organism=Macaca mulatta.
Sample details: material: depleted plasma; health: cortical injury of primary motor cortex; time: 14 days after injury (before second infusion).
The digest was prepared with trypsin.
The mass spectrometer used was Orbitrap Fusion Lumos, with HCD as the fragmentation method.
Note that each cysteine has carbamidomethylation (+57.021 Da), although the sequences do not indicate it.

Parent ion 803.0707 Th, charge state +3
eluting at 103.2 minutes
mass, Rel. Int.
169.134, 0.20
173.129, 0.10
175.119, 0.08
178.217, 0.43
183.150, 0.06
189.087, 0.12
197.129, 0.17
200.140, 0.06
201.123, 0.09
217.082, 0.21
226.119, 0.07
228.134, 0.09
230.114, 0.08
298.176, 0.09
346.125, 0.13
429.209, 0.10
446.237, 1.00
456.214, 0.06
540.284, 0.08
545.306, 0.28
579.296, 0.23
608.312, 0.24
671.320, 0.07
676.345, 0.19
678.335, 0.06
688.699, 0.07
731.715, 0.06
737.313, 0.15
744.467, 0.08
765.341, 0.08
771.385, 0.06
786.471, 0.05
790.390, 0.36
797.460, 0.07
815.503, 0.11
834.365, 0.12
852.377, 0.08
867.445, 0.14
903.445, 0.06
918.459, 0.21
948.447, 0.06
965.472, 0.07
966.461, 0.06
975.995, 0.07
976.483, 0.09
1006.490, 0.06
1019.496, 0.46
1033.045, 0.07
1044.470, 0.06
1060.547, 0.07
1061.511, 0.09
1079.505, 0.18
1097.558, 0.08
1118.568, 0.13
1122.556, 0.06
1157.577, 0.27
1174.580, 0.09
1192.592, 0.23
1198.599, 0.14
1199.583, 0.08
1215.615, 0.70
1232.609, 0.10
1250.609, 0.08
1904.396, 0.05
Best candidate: LSDASYQSINIPVTQNMVPSSR
How sure: 99%
Elemental formula: C102H167N29O36S; Calculated monoisotopic mass: 2406.1849 Da; Mass error: +2.2 ppm; Intensity explained: 62%
Peak labels: int(PV-CO) (169.13); a2 (173.13); y1 (175.12); int(PV) (197.13); int(IN-CO) (200.14); b2 (201.12); int(IN) (228.13); int(TQ) (230.11); int(PVT) (298.18); y4-NH3 (429.21); y4 (446.24); b5-H2O (456.21); y5 (545.31); y11++ (608.31); int(PVTQNM) (671.32); y6 (676.35); b7 (765.34); y7 (790.39); b8-H2O (834.37); b8 (852.38); y8 (918.46); b9-NH3 (948.45); b9 (965.47); y9 (1019.50); b10 (1079.51); y10 (1118.57); b11-H2O (1174.58); b11 (1192.59); y11-NH3 (1198.60); y11 (1215.62)